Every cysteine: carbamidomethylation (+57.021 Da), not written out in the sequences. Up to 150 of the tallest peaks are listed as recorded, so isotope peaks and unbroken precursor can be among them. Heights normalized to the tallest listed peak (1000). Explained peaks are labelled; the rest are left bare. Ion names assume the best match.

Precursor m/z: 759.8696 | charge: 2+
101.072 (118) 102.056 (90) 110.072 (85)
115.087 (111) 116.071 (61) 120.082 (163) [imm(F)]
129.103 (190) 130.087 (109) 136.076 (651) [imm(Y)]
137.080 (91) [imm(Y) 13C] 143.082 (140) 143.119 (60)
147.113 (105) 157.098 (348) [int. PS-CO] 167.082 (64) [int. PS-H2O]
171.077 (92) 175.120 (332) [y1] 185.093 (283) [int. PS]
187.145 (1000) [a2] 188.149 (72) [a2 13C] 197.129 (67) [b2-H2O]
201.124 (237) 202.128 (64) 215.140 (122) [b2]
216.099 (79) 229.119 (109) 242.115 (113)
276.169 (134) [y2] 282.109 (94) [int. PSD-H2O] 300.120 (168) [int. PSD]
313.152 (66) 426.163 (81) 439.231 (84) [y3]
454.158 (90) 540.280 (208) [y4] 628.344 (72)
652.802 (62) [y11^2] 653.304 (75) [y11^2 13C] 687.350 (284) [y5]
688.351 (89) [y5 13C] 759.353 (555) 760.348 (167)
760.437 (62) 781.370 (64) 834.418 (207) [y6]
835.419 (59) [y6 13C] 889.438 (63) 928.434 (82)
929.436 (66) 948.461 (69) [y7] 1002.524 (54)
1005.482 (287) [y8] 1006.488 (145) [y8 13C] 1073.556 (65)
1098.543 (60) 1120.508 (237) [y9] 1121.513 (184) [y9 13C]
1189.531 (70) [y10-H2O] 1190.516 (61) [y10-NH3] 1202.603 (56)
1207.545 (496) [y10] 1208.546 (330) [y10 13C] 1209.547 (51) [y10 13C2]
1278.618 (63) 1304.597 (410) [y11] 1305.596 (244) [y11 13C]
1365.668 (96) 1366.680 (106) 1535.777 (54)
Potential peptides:
1. TIPSDGNFFTYTR - 99%
Modified residues: none
Mass error: +6.3 ppm
Intensity explained: 66%
Bond coverage: 11 of 12
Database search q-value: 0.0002
Taxon: Equus caballus
Measured neutral mass: 1517.725 Da

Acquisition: The sample comes from Equus caballus. Experimental condition: material: synovial fluid; extract: ProteoMiner depleted. The digest was prepared with trypsin. Instrument used: Q Exactive.